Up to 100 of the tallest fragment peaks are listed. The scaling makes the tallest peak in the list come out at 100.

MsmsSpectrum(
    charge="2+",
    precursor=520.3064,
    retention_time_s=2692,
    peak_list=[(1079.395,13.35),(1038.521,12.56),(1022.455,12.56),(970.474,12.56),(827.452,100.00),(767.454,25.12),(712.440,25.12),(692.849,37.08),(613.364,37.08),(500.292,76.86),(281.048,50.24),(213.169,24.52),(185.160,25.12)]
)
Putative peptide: LVDVLPEVR (near certain, 99%)
Mods: none
Elemental formula: C47H82N12O14
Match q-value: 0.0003
Residues the ladder does not order: L1-V2, P6-R9
Assigned peaks: a2 = 185.160; y4 = 500.292; y5 = 613.364; y6 = 712.440; y7 = 827.452

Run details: Protein digestion was performed with trypsin.